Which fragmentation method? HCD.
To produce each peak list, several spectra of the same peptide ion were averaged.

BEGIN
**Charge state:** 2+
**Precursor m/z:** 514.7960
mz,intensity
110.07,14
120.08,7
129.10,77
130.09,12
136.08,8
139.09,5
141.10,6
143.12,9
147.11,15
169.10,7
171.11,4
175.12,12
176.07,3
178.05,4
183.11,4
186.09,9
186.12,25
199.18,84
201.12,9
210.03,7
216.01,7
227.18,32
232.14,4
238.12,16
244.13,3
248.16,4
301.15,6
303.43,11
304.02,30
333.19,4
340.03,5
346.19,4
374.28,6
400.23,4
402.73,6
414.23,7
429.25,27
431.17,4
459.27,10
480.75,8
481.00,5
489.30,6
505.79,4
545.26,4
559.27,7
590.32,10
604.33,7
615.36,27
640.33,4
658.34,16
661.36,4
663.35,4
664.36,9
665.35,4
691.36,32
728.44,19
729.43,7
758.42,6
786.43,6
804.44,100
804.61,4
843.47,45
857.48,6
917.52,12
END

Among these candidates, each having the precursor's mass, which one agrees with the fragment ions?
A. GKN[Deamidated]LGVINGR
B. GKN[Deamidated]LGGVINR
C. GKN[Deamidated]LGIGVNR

Candidate A. In terms of matched b and y ions, the counts are 9 for A, 7 for B and 7 for C.

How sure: very high, 99%
Annotated peaks: 169.10 [b2-NH3] | 175.12 [y1] | 186.12 [b2] | 232.14 [y2] | 301.15 [b3] | 346.19 [y3] | 459.27 [y4] | 505.79 [precursor-H2O^2] | 615.36 [y6] | 728.44 [y7] | 729.43 [y7 13C] | 843.47 [y8]